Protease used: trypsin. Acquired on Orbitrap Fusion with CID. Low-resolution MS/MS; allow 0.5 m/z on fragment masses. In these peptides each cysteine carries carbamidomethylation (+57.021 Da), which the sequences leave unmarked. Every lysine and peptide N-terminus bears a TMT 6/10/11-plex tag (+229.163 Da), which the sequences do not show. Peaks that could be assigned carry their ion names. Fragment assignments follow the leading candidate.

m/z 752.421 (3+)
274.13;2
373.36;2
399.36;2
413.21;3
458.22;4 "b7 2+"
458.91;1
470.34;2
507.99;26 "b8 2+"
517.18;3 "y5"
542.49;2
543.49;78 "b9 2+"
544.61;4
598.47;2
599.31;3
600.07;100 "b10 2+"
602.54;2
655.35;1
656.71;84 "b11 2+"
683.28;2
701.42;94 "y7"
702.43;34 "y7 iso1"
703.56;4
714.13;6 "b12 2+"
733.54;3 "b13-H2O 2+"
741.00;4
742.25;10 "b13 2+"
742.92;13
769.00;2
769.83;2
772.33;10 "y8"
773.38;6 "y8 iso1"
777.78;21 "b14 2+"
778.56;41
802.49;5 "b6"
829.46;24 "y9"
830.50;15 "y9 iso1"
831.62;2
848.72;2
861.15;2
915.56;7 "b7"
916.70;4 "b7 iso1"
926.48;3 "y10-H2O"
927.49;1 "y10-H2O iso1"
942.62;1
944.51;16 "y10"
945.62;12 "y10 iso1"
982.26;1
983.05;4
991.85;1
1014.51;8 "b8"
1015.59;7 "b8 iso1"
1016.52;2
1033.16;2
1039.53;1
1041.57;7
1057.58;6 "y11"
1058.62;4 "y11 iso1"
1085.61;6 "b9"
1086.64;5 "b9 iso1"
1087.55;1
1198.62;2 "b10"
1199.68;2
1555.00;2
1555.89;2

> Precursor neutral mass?
2254.241 Da, found by subtracting 1.00728 from the m/z and multiplying the difference by 3.

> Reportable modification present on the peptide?
No reportable modification.

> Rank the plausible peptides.
TGDIDALVALLDGAPSGSVVR (99%)

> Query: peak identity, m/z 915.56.
At m/z 915.56: b7, corresponding to the first 7 residues (TGDIDAL), charge 1+.

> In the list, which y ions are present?
y5, y7, y8, y9, y10 and y11.

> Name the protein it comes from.
Phospholipase D Z (PAPYR_10215, A0ABQ8UC61), residues 698 to 718.